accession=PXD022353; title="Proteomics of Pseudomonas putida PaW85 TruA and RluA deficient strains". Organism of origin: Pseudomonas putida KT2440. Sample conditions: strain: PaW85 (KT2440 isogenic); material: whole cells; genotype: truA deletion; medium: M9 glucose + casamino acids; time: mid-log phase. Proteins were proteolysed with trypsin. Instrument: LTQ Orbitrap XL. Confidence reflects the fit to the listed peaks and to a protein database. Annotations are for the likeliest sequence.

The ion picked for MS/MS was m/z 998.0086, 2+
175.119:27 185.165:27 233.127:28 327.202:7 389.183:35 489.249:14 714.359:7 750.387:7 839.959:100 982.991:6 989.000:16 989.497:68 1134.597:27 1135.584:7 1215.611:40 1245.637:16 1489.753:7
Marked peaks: {"839.959": "y14^2", "989.497": "prec-17^2", "175.119": "y1", "1134.597": "y10", "1245.637": "b11", "989.000": "prec-18^2", "489.249": "y4-17", "1489.753": "b13", "750.387": "y6", "714.359": "b6"}
Candidate: SNDIQRFPSSLPFPFSR (90%)
Modified residues: none | Calculated monoisotopic mass: 1994.0010 Da | Error: +0.8 ppm | Bonds covered: 6 of 16 | Taxon: Pseudomonas putida | Measured neutral mass: 1994.003 Da | Stretches of unproven order: S1-D3, I4-R6, P8-L11, P12-F13, P14-S16